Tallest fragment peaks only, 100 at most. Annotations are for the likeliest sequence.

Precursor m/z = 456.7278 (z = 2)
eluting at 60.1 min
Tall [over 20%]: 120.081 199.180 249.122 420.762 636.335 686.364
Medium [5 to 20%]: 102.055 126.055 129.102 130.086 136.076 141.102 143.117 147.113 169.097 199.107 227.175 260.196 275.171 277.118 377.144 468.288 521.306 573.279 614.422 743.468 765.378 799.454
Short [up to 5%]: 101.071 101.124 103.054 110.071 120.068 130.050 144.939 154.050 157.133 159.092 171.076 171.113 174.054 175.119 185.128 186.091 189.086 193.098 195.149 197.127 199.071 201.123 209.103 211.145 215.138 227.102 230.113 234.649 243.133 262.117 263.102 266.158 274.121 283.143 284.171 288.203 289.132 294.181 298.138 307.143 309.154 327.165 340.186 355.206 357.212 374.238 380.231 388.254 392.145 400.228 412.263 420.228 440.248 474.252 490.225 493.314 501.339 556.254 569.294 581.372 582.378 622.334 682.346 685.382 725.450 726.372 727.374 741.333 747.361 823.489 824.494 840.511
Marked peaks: 147.113 -> y(1) +K, 260.196 -> y(2) +L, 374.238 -> y(3) +N, 521.306 -> y(4) +F, 636.335 -> y(5) +D, 765.378 -> y(6) +E, 277.118 -> b(2) +FE, 392.145 -> b(3) +D, 129.102 -> y(1)-18, 130.086 -> y(1)-17, 357.212 -> y(3)-17, 747.361 -> y(6)-18, 249.122 -> a(2), 377.144 -> internal-DFN, 490.225 -> internal-DFNL, 102.055 -> imm(E), 120.081 -> imm(F)
Likeliest peptide: FEDFNLK (prob. 99%)
Modifications: none
Formula: C43H61N9O13
Calculated monoisotopic mass: 911.4389 Da
Protein: FAD-binding domain-containing protein (AXG93_3102s1080, A0A176WA36)
Protein's organism: Marchantia polymorpha
Measured neutral mass: 911.441 Da
Stretches of unproven order: none

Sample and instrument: This one is from Marchantia polymorpha. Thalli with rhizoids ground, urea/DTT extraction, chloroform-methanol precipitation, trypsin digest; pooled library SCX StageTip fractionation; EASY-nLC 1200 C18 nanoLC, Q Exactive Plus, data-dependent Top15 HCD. Sample details: run type: fraction series; material: thallus with rhizoids; pooled conditions: Tak-1, Tak-2, Mpfer-1, Mpmri-1; extract: strong cation exchange fractionation; fraction: SCX fraction 7. The proteins had been digested by trypsin. The spectra come from Q Exactive Plus, and fragmentation was by HCD.